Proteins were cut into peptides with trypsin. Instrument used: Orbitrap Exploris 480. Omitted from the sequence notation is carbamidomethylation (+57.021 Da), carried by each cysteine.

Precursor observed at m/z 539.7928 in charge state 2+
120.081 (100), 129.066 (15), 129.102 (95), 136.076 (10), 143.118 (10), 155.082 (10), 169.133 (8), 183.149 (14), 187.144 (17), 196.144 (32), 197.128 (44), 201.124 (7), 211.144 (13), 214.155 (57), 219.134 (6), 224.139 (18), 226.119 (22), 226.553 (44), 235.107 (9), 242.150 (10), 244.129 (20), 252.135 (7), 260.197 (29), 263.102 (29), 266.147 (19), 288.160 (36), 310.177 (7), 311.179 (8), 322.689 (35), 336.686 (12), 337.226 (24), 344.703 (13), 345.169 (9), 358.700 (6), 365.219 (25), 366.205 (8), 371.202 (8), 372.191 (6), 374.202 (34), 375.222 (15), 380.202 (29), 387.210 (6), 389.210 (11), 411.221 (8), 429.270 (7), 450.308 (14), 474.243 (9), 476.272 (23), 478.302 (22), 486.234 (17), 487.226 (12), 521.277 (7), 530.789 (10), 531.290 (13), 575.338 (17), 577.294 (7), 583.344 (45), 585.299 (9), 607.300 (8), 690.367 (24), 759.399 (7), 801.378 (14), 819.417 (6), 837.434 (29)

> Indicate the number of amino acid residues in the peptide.
It contains 9 residues.

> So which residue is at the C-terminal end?
Residue: leucine or isoleucine (L/I).

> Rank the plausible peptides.
QIFDVTDKL [99%]

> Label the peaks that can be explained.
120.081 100 imm F
129.066 15 n/a
129.102 95 n/a
136.076 10 n/a
143.118 10 n/a
155.082 10 n/a
169.133 8 n/a
183.149 14 n/a
187.144 17 n/a
196.144 32 n/a
197.128 44 n/a
201.124 7 n/a
211.144 13 n/a
214.155 57 a2
219.134 6 n/a
224.139 18 b2-H2O
226.119 22 n/a
226.553 44 n/a
235.107 9 n/a
242.150 10 b2
244.129 20 n/a
252.135 7 n/a
260.197 29 y2
263.102 29 n/a
266.147 19 n/a
288.160 36 n/a
310.177 7 n/a
311.179 8 n/a
322.689 35 n/a
336.686 12 y6-H2O^2
337.226 24 n/a
344.703 13 n/a
345.169 9 n/a
358.700 6 n/a
365.219 25 n/a
366.205 8 n/a
371.202 8 n/a
372.191 6 b3-NH3
374.202 34 n/a
375.222 15 y3
380.202 29 n/a
387.210 6 n/a
389.210 11 n/a
411.221 8 n/a
429.270 7 n/a
450.308 14 n/a
474.243 9 b8^2
476.272 23 y4
478.302 22 n/a
486.234 17 b4-H2O
487.226 12 n/a
521.277 7 n/a
530.789 10 parent-H2O^2
531.290 13 parent-H2O^2 isotope
575.338 17 y5
577.294 7 n/a
583.344 45 n/a
585.299 9 b5-H2O
607.300 8 n/a
690.367 24 y6
759.399 7 n/a
801.378 14 b7-H2O
819.417 6 y7-H2O
837.434 29 y7

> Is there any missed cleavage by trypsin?
Total missed: 1 (after K8).

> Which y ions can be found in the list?
y2, y3, y4, y5, y6 and y7.

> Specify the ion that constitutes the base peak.
m/z: 120.081 | Ion: imm F | Description: the immonium ion of phenylalanine

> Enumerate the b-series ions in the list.
b2 and b8.